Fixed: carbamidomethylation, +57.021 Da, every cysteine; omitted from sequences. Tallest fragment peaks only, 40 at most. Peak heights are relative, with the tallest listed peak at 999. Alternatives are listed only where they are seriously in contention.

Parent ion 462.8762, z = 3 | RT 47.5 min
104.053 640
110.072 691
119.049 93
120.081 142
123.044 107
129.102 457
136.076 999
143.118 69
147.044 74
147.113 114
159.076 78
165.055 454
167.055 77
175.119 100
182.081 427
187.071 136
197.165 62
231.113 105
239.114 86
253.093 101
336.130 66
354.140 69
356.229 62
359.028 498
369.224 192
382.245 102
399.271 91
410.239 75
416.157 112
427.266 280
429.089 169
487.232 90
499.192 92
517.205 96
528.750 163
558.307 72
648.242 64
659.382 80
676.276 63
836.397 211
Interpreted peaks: imm M 104.05, imm H 110.07, imm Y 136.08, y1 182.08, internal HT 239.11, internal DH 253.09, internal DHT-H2O 336.13, internal DHT 354.14, b3 356.23, a4 399.27, b4-NH3 410.24, internal YDH 416.16, b4 427.27, b8^2 487.23, internal YDHT 517.21, b9-H2O^2 528.75, b5 558.31, y5-H2O 648.24, b7 836.40
Ranked matches:
1. KLNAMYDHTMY | firm
PTMs: none
Formula: C61H91N15O18S2
Theoretical neutral mass: 1385.6108 Da
Explained intensity: 57%
Backbone bonds with an ion: 6 of 10
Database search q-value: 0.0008
Protein's organism: Dicentrarchus labrax
Neutral mass: 1385.607 Da

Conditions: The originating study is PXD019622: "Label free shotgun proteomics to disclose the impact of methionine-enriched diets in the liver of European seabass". The sample is from Dicentrarchus labrax. Proteolysis was carried out with trypsin. MS used: Q Exactive.